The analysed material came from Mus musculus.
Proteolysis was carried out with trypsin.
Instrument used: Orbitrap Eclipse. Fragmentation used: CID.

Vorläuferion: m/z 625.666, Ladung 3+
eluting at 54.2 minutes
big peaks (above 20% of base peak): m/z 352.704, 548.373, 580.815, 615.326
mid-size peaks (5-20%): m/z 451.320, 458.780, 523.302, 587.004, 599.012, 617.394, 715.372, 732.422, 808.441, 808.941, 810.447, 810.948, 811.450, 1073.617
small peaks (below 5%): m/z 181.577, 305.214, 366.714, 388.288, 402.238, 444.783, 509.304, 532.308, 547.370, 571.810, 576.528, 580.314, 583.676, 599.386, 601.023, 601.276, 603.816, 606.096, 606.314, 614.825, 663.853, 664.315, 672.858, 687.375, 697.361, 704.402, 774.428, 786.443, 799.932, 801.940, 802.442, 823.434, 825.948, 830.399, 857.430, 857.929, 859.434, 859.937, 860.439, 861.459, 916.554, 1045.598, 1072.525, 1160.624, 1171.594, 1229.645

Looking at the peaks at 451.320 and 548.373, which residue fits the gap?
The difference is 97.053, which corresponds to proline (P), residue mass 97.053.

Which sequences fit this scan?
[+304.2071]-RAGDVLEDS[+79.9663]PK[+304.2071], very high

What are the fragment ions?
ion	m/z
y1	451.32
y2	548.37
y3	715.37
y4	830.40
y6	1072.53
y7	1171.59
b4	704.40
b4²⁺	352.70
b5²⁺	402.24
b6	916.55
b6²⁺	458.78
b7	1045.60
b7²⁺	523.30
b8	1160.62
b8²⁺	580.82
b9²⁺	664.32
y3-H3PO4	617.39
y3-H2O	697.36
y4-H3PO4	732.42
y4-H3PO4²⁺	366.71
y5-H3PO4	861.46
y7-H3PO4	1073.62
b4-NH3	687.38
b5-NH3	786.44
b8-H2O²⁺	571.81
b9-H3PO4	1229.65
b9-H3PO4²⁺	615.33
b10-H3PO4²⁺	663.85
whole tag	305.21

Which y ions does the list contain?
y1, y2, y3, y4, y6 and y7.

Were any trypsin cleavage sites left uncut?
1, located after R1.